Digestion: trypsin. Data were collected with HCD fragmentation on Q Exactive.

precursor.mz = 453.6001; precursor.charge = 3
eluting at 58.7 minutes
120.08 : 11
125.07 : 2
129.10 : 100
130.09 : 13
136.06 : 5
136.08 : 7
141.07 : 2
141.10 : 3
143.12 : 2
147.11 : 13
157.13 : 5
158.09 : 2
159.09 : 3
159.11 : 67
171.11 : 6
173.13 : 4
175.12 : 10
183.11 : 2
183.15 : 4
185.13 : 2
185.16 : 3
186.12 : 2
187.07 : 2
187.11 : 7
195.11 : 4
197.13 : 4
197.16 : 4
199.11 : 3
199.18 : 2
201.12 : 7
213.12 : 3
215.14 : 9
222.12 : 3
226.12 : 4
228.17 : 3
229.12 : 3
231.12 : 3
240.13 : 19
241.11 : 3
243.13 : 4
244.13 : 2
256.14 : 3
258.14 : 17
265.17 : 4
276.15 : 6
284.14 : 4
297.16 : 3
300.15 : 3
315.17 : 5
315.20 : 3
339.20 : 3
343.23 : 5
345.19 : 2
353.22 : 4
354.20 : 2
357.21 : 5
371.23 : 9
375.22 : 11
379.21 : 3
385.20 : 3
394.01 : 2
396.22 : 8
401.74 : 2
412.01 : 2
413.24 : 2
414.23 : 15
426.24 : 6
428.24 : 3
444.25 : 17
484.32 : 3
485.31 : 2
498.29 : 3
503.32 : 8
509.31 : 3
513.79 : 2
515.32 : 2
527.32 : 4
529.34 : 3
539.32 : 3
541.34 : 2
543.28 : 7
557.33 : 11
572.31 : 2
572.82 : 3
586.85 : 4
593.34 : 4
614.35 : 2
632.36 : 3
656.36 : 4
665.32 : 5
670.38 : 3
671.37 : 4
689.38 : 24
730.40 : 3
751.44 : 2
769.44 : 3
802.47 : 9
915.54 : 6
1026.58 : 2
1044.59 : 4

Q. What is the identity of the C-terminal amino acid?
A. Lysine, i.e. K.

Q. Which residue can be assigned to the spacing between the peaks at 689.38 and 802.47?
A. The residue mass of leucine or isoleucine (L/I) is 113.08, which matches the gap of 113.09.

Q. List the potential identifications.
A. SVKEILGEKVEK, probability 99%

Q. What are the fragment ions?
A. 147.11 is y1 | 276.15 is y2 | 375.22 is y3 | 503.32 is y4 | 632.36 is y5 | 689.38 is y6 | 345.19 is y6 2+ | 802.47 is y7 | 401.74 is y7 2+ | 915.54 is y8 | 1044.59 is y9 | 586.85 is y10 2+ | 187.11 is b2 | 315.20 is b3 | 444.25 is b4 | 557.33 is b5 | 129.10 is y1-H2O | 130.09 is y1-NH3 | 258.14 is y2-H2O | 357.21 is y3-H2O | 485.31 is y4-H2O | 614.35 is y5-H2O | 671.37 is y6-H2O | 1026.58 is y9-H2O | 513.79 is y9-H2O 2+ | 426.24 is b4-H2O | 539.32 is b5-H2O | 159.11 is a2 | 529.34 is a5 | 297.16 is GEK-H2O internal | 300.15 is LGE internal | 315.17 is GEK internal | 353.22 is KEI-H2O internal | 371.23 is KEI internal | 414.23 is GEKV internal

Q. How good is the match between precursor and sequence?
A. The theoretical value, m/z 453.6012, yields a relative error of -2.4 ppm.

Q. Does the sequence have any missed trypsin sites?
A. 2, after K3 and K9.

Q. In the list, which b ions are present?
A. b2, b3, b4 and b5.

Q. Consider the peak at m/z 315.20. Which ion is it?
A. m/z 315.20, ion b3, the first 3 residues (SVK), charge 1+.